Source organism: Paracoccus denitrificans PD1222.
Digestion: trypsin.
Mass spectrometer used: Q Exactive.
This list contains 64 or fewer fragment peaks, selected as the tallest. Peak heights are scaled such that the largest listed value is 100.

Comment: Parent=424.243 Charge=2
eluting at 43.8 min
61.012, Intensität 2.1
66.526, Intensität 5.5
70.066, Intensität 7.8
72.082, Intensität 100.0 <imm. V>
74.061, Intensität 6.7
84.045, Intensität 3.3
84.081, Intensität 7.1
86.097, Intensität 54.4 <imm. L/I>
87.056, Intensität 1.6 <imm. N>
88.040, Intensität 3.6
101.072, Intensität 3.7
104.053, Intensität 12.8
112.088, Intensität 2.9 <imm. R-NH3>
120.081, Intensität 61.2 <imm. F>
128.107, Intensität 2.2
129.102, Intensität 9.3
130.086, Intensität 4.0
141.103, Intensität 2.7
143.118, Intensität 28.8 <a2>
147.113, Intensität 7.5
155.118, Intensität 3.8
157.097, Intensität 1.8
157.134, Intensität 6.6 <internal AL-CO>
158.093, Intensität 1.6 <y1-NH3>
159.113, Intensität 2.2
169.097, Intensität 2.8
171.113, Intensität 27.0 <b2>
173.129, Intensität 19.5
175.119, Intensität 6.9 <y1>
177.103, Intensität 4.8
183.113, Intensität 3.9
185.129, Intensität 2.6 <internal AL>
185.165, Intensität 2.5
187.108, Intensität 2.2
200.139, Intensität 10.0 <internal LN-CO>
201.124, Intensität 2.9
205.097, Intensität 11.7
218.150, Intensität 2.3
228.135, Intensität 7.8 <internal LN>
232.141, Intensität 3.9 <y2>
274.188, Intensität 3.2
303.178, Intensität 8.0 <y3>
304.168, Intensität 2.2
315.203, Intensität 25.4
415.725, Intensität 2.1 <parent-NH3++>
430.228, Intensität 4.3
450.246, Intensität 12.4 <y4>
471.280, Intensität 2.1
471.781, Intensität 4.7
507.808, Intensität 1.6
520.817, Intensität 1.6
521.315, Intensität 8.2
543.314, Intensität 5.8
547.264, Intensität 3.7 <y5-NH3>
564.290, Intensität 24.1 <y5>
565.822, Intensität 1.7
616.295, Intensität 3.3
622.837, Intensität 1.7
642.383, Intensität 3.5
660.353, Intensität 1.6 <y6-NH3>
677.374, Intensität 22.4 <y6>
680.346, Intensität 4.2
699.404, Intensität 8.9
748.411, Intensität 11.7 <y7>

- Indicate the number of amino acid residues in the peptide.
  A total of 8 residues.

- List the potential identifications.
  VALNFAGR 0.99
Probable co-eluting peptide: FGVIDPAK, charge 2, m/z 423.74; its peaks: y1 (147.113) | b2 (205.097) | y2 (218.150) | b3 (304.168) | y3 (315.203) | y4 (430.228) | y5 (543.314) | y6 (642.383) | y7 (699.404)